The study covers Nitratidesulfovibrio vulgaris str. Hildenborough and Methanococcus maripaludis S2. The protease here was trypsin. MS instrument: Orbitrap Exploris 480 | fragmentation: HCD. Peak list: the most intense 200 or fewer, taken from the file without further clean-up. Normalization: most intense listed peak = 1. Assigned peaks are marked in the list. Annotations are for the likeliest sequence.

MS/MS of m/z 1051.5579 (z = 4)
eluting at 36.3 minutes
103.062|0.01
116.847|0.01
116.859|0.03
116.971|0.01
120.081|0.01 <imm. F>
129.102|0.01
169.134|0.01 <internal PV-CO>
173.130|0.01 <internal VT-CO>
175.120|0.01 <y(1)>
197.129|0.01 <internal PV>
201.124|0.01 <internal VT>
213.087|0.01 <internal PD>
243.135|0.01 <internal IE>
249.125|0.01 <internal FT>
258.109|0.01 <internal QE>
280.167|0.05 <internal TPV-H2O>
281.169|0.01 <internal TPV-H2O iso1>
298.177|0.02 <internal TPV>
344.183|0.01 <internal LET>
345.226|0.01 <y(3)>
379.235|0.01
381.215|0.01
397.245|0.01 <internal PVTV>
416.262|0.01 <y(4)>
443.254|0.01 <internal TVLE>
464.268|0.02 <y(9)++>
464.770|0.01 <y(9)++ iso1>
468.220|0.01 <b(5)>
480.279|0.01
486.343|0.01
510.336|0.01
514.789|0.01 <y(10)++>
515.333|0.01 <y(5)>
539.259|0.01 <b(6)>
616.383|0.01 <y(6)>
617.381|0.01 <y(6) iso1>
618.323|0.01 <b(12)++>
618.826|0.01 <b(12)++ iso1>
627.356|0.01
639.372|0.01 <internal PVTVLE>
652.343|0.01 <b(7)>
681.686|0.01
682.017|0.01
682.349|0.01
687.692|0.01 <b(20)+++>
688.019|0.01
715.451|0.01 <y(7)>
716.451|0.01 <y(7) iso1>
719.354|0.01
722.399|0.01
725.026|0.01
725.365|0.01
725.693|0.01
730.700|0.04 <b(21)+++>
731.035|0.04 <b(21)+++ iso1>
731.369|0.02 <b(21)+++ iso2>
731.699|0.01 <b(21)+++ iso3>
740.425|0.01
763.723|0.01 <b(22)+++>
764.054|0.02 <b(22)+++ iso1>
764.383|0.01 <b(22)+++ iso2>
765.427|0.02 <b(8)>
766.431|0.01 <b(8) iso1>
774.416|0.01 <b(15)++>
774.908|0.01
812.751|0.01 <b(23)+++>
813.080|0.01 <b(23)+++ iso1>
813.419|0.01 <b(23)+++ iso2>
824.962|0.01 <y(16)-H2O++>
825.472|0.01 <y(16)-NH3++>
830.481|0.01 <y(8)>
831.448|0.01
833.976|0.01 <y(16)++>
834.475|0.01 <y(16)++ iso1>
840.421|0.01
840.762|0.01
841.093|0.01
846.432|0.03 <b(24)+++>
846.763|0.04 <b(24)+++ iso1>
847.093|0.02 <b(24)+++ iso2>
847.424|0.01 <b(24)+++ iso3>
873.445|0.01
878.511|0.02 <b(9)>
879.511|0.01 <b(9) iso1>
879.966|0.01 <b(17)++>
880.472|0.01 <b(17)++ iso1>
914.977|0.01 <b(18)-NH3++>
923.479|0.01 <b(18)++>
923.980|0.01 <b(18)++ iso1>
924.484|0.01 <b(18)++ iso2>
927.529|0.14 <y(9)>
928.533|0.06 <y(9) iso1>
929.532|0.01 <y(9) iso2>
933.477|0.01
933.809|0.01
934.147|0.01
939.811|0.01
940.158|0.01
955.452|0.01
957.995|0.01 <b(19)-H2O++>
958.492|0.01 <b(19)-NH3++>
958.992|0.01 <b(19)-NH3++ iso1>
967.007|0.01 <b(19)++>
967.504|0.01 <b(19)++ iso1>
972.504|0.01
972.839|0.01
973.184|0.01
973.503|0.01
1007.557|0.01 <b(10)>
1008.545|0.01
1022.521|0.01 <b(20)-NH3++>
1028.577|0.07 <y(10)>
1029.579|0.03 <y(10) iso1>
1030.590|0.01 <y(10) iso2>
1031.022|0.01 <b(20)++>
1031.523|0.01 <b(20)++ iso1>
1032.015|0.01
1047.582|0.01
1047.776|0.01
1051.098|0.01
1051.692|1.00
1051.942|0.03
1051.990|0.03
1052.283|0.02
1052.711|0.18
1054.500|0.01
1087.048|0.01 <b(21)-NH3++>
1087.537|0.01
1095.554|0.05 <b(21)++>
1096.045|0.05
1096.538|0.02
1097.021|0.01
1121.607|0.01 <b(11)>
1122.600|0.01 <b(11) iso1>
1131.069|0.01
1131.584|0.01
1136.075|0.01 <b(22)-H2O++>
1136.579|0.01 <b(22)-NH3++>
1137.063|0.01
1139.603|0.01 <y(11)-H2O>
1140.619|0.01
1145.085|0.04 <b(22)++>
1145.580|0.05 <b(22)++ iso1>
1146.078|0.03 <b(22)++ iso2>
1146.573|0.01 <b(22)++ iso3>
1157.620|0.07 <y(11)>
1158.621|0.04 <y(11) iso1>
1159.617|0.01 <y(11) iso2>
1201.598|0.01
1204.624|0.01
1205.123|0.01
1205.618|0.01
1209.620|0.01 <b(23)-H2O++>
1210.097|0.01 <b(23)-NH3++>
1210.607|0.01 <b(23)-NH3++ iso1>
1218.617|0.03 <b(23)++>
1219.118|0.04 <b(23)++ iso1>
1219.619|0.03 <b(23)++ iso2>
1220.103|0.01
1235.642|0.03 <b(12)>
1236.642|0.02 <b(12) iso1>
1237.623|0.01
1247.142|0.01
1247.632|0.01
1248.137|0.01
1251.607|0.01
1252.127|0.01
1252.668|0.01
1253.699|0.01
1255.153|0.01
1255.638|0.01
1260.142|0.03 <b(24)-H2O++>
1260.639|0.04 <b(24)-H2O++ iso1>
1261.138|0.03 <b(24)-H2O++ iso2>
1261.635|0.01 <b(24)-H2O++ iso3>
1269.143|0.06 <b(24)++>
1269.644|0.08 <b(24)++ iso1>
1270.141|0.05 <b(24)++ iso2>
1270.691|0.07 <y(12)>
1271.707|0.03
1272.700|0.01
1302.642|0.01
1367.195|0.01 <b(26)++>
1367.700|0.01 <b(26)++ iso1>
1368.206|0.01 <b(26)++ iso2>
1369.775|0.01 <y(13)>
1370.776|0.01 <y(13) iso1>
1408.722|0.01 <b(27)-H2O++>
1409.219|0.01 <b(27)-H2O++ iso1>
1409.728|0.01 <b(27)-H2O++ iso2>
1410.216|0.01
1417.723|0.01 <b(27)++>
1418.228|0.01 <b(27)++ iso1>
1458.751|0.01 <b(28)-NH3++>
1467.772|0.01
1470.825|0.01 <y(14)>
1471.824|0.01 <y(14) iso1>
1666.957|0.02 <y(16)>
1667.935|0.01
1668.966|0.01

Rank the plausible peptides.
AGTTHALLIENNPKSPNSSQEVFTPVTVLETPDVTVAGIR
Conf.: 99%

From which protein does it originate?
Large ribosomal subunit protein uL3 (rpl3, Q6LX10, Methanococcus maripaludis), residues 47 to 86.

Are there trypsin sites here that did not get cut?
1 missed: after K14.

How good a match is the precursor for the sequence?
The m/z calculates to 1051.5538, so the error is +3.9 ppm.